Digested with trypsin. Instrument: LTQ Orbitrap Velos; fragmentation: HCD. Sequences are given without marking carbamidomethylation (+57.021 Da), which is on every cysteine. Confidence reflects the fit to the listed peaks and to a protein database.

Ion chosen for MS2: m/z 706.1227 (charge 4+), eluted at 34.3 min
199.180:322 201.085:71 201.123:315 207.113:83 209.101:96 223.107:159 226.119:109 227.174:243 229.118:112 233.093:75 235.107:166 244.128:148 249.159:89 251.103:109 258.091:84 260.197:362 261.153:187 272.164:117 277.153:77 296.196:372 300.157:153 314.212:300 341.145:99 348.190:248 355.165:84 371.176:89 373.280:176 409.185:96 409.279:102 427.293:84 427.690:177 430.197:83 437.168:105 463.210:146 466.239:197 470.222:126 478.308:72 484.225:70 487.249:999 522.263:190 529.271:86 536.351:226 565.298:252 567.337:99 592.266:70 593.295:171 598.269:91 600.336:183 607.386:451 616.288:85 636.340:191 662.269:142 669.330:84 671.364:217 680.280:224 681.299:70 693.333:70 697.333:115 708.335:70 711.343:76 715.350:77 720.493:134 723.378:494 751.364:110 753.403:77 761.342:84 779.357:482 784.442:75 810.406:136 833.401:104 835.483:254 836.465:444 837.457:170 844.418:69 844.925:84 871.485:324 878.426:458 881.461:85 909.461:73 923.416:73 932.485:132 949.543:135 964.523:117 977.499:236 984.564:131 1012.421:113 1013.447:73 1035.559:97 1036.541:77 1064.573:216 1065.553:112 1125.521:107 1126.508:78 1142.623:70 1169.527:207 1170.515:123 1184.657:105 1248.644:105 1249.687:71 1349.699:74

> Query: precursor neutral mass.
From (m/z − 1.00728) × 4 we get 2820.462 Da.

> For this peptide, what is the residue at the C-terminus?
Residue: lysine (K).

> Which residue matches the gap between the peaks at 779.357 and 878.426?
Gap of 99.069 observed, consistent with residue mass 99.068 for valine (V).

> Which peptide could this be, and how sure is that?
YSADKDVVVLTSGHTGGVAEDIAYILK - 99%

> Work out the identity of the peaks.
b7	779.36
b8	878.43
y5	607.39
y2	260.20
y7	835.48
internal-IAY	348.19
b9	977.50
y4	536.35
b6	680.28
y3	373.28
a2	223.11
internal-VAE	300.16
b6-H2O	662.27
y8	964.52
a7	751.36
b2	251.10
b4	437.17
y23-NH3 2+	1184.66
y9	1035.56
b7-H2O	761.34
b17 2+ iso1	844.93
b2-H2O	233.09
b17 2+	844.42
Apparently also in the isolation window: HAAEIANM[Oxidation]SLDILSAVGSFR (3+, m/z 706.69): b2 209.10, b4 409.19, y4 466.24, b5 522.26, y7 723.38, y8 836.47, y9 949.54, y10 1064.57, b11 1169.53